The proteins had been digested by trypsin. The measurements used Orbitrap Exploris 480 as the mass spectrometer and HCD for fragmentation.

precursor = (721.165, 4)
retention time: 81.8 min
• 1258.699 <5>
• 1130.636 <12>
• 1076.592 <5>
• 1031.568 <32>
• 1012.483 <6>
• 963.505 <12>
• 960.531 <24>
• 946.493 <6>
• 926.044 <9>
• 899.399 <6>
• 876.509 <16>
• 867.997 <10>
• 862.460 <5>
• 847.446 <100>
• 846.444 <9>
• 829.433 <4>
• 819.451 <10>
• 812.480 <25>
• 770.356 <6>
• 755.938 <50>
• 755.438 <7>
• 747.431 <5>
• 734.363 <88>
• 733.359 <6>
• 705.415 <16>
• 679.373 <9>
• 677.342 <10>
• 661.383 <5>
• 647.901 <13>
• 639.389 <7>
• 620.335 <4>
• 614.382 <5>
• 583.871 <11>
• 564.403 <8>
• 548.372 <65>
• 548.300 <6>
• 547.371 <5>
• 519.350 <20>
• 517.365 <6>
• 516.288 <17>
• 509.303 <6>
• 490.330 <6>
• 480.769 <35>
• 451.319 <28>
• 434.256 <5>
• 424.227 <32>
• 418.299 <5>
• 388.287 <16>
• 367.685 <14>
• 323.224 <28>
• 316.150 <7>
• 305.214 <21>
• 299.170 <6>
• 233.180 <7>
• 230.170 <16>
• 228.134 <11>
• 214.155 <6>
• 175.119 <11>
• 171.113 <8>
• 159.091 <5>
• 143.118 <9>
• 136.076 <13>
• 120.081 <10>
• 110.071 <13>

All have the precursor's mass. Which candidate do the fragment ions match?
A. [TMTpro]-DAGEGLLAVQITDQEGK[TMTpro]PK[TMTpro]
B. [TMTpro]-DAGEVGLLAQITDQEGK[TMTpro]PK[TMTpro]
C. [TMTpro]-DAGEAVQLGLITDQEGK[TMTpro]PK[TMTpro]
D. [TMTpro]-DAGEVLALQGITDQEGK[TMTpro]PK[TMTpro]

A

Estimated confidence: 99%
Peak annotations: 847.446 = b6, 734.363 = b5, 548.372 = y2, 755.938 = y8++, 1031.568 = b8, 451.319 = y1, 812.480 = y9++, 960.531 = b7, 305.214 = cleaved tag, 519.350 = y4++, 705.415 = y7++, 876.509 = y10++, 647.901 = y6++, 1130.636 = b9, 228.134 = int VQ, 583.871 = y5++, 677.342 = b4, 819.451 = a6, 867.997 = y10-NH3++, 143.118 = int GL-CO, 926.044 = y11++, 171.113 = int GL, 639.389 = y6-NH3++, 299.170 = int AVQ, 490.330 = int GK[TMTpro], 548.300 = b3, 747.431 = y8-NH3++, 1258.699 = b10, 829.433 = b6-H2O